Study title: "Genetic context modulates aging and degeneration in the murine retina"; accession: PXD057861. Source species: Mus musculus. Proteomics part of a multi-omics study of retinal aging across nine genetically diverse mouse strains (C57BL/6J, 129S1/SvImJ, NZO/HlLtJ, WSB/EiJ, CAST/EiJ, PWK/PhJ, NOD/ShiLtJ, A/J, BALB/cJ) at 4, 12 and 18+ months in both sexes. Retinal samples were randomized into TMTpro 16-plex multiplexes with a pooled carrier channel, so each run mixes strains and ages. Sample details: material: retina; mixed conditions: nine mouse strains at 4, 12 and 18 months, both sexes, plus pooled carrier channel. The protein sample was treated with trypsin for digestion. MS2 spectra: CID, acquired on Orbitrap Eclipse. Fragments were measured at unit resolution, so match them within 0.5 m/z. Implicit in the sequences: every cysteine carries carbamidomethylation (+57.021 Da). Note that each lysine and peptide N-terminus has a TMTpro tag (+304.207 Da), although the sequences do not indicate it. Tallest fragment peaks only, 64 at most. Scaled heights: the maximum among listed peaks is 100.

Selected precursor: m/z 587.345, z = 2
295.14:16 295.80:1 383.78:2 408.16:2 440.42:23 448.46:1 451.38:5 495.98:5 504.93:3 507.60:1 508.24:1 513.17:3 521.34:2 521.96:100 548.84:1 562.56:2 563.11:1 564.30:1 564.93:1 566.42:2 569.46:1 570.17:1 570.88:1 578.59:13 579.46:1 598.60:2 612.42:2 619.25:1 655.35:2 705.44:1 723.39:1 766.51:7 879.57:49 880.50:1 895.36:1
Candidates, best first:
- GSIGFLYL (98%)
Intensity explained: 35%
Bond coverage: 3 of 7
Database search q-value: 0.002
Protein match: Splicing factor 3B subunit 3 (Sf3b3, Q921M3)
Residues: 658-665
Species: Mus musculus
Observed mass: 1172.675 Da
Order not shown by the fragments: G1-I3, G4-F5, Y7-L8
Assignments: y2 295.14, y3 408.16, b3 562.56, b5 766.51, b6 879.57, precursor-H2O++ 578.59, b6 13C 880.50